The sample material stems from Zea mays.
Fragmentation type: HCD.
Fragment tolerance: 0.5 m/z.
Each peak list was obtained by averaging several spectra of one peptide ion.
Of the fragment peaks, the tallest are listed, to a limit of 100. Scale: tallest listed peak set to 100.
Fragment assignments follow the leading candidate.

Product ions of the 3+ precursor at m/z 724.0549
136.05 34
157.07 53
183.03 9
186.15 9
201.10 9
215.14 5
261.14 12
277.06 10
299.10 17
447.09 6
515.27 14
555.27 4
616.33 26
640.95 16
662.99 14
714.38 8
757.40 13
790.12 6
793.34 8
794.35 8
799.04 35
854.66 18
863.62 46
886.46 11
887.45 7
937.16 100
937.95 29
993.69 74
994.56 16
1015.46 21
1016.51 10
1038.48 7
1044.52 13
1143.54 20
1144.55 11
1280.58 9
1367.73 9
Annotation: 515.27 -> y4, 757.40 -> y6, 886.46 -> y7, 1015.46 -> y8, 1143.54 -> y9, 1280.58 -> y10, 640.95 -> y10^2, 1367.73 -> y11, 799.04 -> y13^2, 863.62 -> y14^2, 937.16 -> y15^2, 993.69 -> y16^2, 662.99 -> y16^3, 790.12 -> y13-H2O^2, 157.07 -> a2 or y1-H2O, 887.45 -> y7 M+1, 1016.51 -> y8 M+1, 1144.55 -> y9 M+1
Rank 1: ALLFETQSHKEELELNLR (firm, 99%)
Modified residues: none
Molecular formula: C96H156N26O31
Bond coverage: 11 of 17
Residues whose order the peaks leave open: A1-L2, T6-Q7, L13-E14, L15-R18